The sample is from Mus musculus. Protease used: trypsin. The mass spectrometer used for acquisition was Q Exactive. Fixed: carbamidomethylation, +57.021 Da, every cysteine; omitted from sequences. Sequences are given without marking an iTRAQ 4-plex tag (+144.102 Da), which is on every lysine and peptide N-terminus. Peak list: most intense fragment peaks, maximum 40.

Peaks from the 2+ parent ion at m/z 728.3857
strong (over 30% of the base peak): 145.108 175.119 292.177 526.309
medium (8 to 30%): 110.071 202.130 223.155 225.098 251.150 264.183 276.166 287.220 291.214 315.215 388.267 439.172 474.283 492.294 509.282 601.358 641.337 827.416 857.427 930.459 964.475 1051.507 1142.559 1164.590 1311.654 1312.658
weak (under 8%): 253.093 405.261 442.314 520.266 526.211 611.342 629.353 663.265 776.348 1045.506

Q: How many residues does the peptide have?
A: 10 amino acid residues.

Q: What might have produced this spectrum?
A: FLSHWDHITR (99%)

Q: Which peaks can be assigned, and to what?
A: 526.31 y4, 175.12 y1, 145.11 cleaved tag, 292.18 b1, 827.42 y6, 1051.51 y8, 964.48 y7, 110.07 imm. H, 474.28 b3-H2O, 1164.59 y9, 439.17 internal-HWD, 930.46 b6, 251.15 internal-HI, 264.18 a1, 641.34 y5, 223.16 internal-HI-CO, 492.29 b3, 225.10 internal-SH, 601.36 a4, 276.17 y2, 509.28 y4-NH3, 405.26 b2, 253.09 internal-DH, 611.34 b4-H2O, 629.35 b4

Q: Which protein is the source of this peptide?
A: Enoyl-CoA hydratase, mitochondrial (Echs1, Q8BH95), residues 116 to 125; number of other genes with the same peptide: 1.

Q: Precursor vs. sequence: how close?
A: Taking 728.3843 as the calculated m/z, the error equals +1.9 ppm.